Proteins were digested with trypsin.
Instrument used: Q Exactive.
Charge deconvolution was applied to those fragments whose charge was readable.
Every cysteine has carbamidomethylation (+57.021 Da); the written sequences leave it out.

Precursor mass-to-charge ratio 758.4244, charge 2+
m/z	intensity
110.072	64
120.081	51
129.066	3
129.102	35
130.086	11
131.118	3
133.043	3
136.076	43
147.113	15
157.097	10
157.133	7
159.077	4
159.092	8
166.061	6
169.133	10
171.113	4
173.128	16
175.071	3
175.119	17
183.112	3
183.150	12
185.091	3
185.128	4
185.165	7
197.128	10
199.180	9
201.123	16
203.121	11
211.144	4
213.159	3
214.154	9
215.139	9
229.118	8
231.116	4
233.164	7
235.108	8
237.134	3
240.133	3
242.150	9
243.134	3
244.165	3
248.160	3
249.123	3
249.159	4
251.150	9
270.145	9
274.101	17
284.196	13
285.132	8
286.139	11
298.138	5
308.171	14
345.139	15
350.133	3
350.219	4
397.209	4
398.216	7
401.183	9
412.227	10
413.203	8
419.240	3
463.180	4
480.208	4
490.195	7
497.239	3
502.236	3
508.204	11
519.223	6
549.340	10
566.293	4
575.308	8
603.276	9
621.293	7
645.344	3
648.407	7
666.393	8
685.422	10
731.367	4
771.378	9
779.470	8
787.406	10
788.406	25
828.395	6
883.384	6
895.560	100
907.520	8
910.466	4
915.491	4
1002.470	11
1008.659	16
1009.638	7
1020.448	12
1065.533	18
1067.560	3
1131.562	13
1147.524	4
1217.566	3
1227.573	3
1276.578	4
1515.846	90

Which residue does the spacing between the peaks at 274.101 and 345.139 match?
Peak-to-peak difference 71.038; matches alanine (A), residue mass 71.037.

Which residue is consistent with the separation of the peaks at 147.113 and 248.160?
Observed difference: 101.047. Matching residue: threonine (T). Residue mass: 101.048.

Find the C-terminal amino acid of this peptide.
Residue: lysine (K).

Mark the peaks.
129.10 y1-H2O; 130.09 y1-NH3; 136.08 Y immonium; 147.11 y1; 159.08 b2; 248.16 y2; 274.10 b3; 284.20 internal-AIV; 345.14 b4; 350.13 internal-DAY; 480.21 a5; 490.20 b5-H2O; 508.20 b5; 549.34 internal-PLGPAI; 603.28 b6-H2O; 621.29 b6; 685.42 y7; 895.56 y9; 1008.66 y10; 1515.85 p

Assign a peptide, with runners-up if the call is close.
TGDAYLPLGPAIVTK (almost certain, 99%)

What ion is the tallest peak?
Ion: y9. m/z: 895.560. Corresponds to the last 9 residues (PLGPAIVTK), charge 1+.

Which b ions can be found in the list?
b2, b3, b4, b5 and b6.